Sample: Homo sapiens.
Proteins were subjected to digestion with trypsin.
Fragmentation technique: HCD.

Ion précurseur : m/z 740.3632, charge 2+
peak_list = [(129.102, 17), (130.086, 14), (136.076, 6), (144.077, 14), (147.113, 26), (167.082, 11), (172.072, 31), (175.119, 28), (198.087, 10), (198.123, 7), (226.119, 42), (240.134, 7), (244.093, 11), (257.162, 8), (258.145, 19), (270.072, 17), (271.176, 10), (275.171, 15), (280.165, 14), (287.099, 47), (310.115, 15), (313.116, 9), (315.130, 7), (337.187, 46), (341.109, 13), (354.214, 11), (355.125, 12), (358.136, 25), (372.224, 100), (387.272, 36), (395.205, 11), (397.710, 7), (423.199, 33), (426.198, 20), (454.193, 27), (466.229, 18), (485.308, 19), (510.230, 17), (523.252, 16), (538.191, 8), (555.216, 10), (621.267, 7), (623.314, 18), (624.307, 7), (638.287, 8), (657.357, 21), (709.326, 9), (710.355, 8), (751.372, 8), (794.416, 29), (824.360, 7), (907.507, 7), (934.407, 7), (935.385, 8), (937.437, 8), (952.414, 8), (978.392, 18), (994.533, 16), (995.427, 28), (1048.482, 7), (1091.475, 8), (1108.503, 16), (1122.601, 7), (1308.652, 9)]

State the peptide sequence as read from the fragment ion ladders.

Converting the precursor at m/z 740.3632 (2+) to neutral mass gives 1478.712 Da.

From a start of water plus a proton (19.018), the y ions read from the C-terminal end:
y1 147.113: +128.095 = K
y2 275.171: +128.058 = Q
y3 372.224: +97.053 = P
y4 485.308: +113.084 = L/I
y6 657.357: +172.049 = a gap that may be D + G (this step gives no order)
y7 794.416: +137.059 = H
y8 907.507: +113.091 = L/I
y9 994.533: +87.026 = S
y10 1122.601: +128.068 = Q
y12 1308.652: +186.051 = a gap that may be A + D, or E + G (this step gives no order)
Interval from the last y ion to the full peptide (MH+): 171.07 = a gap that may be G + N (this step gives no order)

From a start of one proton (1.007), the b ions read from the N-terminal end:
b 172.072: +171.065 = a gap that may be G + N (this step gives no order)
b 287.099: +115.027 = D
b 358.136: +71.037 = A
b 995.427: +637.291 = residues not identified by this step
b 1108.503: +113.076 = L/I
From the end of the b ladder to the whole peptide (MH+, less water): 353.21 = residues not identified by this step

That gives {171.065}DAQSLH{172.049}LPQK; these steps do not settle the rest. Any L could be I.

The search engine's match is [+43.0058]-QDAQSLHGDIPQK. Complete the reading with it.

Gap 171.065 -> [+43.0058]-Q (171.064)
Gap 172.049 -> GD (172.048)
The peptide's calculated mass is 1478.711 Da.

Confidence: 0.99
Interpreted peaks:
| m/z | ion |
|---|---|
| 147.113 | y1+ +K |
| 275.171 | y2+ +Q |
| 372.224 | y3+ +P |
| 485.308 | y4+ +I |
| 657.357 | y6+ +GD |
| 794.416 | y7+ +H |
| 397.710 | y7++ |
| 907.507 | y8+ +L |
| 994.533 | y9+ +S |
| 1122.601 | y10+ +Q |
| 1308.652 | y12+ +DA |
| 172.072 | b1+ +[+43.0058]-Q |
| 287.099 | b2+ +D |
| 358.136 | b3+ +A |
| 995.427 | b9+ |
| 1108.503 | b10+ +I |
| 129.102 | y1-H2O+ |
| 130.086 | y1-NH3+ |
| 257.162 | y2-H2O+ |
| 258.145 | y2-NH3+ |
| 354.214 | y3-H2O+ |
| 270.072 | b2-NH3+ |
| 341.109 | b3-NH3+ |
| 555.216 | b5-H2O+ |
| 978.392 | b9-NH3+ |
| 1091.475 | b10-NH3+ |
| 144.077 | a1+ |
| 198.123 | internal-PQ-CO |
| 226.119 | internal-PQ |
| 310.115 | internal-HGD |
| 315.130 | internal-DAQ |
| 395.205 | internal-SLHG |
| 423.199 | internal-LHGD |